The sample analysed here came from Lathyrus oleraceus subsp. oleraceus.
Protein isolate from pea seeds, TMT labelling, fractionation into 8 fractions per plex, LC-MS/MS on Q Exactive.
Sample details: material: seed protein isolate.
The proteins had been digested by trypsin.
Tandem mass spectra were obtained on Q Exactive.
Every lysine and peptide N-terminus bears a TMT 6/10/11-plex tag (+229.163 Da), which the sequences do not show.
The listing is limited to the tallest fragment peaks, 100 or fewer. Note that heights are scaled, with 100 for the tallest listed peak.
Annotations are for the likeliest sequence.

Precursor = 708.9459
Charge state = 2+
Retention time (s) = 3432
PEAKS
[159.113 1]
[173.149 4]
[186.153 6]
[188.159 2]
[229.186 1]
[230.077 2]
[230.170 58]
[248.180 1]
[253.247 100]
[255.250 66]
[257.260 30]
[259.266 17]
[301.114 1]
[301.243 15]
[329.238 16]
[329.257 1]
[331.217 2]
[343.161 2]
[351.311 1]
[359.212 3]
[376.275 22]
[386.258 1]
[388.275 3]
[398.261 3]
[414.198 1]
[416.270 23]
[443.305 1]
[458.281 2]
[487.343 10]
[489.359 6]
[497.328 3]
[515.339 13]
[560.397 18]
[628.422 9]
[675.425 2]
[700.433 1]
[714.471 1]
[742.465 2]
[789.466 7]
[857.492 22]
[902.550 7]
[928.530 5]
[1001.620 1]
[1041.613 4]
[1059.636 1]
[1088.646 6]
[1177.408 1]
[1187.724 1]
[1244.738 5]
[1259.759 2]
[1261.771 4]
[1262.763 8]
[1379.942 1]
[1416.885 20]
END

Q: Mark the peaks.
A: 230.17 (whole tag), 301.11 (int NDA), 301.24 (a1), 329.24 (b1), 343.16 (int LND), 376.28 (y1), 388.28 (a2), 398.26 (b2-H2O), 414.20 (int LNDA), 416.27 (b2), 487.34 (a3), 489.36 (y2), 497.33 (b3-H2O), 515.34 (b3), 560.40 (y3), 628.42 (b4), 675.43 (y4), 700.43 (parent-NH3++), 714.47 (a5), 742.47 (b5), 789.47 (y5), 857.49 (b6), 902.55 (y6), 928.53 (b7), 1001.62 (y7), 1041.61 (b8), 1088.65 (y8), 1416.89 (parent)

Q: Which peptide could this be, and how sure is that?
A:
1. VSVLNDALK, 0.99

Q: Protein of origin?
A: 40S ribosomal protein S15a-1 (KIW84_071294, A0A9D4VJ20, Pisum sativum), residues 4 to 12; it is shared, with other genes numbering 2.

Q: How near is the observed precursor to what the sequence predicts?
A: Calculation gives m/z 708.9450, hence an error of +1.3 ppm.

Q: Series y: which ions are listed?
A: y1, y2, y3, y4, y5, y6, y7 and y8.

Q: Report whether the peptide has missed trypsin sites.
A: Count: 0.